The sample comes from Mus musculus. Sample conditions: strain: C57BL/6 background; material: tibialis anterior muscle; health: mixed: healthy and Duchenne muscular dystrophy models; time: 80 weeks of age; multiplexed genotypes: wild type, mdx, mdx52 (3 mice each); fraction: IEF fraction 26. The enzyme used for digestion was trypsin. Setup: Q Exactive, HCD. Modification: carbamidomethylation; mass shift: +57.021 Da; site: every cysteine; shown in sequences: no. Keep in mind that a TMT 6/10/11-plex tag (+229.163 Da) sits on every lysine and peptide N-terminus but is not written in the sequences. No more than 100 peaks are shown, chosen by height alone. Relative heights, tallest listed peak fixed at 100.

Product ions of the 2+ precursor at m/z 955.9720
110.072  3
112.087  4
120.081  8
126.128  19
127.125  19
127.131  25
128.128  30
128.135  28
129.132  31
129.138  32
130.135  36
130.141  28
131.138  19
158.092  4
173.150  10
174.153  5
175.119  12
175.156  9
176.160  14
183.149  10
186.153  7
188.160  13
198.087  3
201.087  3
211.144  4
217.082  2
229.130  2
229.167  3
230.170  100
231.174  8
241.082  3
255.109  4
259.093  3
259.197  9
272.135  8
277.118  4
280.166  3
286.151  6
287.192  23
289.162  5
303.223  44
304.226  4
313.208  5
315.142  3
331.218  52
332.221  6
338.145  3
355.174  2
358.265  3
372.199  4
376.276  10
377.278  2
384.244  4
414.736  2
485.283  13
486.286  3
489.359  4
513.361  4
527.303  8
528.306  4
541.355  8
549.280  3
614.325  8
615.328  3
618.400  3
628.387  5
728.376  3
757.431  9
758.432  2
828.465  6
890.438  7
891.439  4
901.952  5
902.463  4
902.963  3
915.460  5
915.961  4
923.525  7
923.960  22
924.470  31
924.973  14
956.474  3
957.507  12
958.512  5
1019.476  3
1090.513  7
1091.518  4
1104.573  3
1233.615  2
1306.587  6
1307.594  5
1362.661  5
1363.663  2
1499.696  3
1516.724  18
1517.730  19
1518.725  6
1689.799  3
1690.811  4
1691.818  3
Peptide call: TPLSEAEFEEIM[+15.9949]NR
Conf.: 99%
Mods: oxidation on M12
Elemental formula: C79[13C]4H132N19[15N]O29S
Error: +0.0 ppm
Cleavages seen: 10 of 13
Protein match: Cleavage and polyadenylation specificity factor subunit 6 (Cpsf6, Q6NVF9)
Position in protein: 407-420
Precursor neutral mass: 1909.929 Da
Fragment assignments: 175.12 (y1), 289.16 (y2), 549.28 (y4), 331.22 (b1), 541.36 (b3), 628.39 (b4), 757.43 (b5), 828.47 (b6), 1104.57 (b8), 1233.62 (b9), 1362.66 (b10), 158.09 (y1-NH3), 272.14 (y2-NH3), 372.20 (y3-CH4SO), 485.28 (y4-CH4SO), 614.33 (y5-CH4SO), 890.44 (y7-CH4SO), 1019.48 (y8-CH4SO), 1090.51 (y9-CH4SO), 1306.59 (y11-CH4SO), 1516.72 (y13-CH4SO), 303.22 (a1), 513.36 (a3), 112.09 (R-NH3 immonium), 120.08 (F immonium), 230.17 (intact tag), 126.13 (reporter ion), 127.13 (reporter ion), 127.13 (reporter ion), 128.13 (reporter ion), 128.14 (reporter ion), 129.13 (reporter ion), 129.14 (reporter ion), 130.14 (reporter ion), 130.14 (reporter ion), 131.14 (reporter ion), 231.17 (intact tag 13C), 304.23 (a1 13C), 332.22 (b1 13C), 486.29 (y4-CH4SO 13C), 615.33 (y5-CH4SO 13C), 758.43 (b5 13C), 891.44 (y7-CH4SO 13C), 1091.52 (y9-CH4SO 13C), 1307.59 (y11-CH4SO 13C), 1363.66 (b10 13C), 1517.73 (y13-CH4SO 13C), 1518.73 (y13-CH4SO 13C2)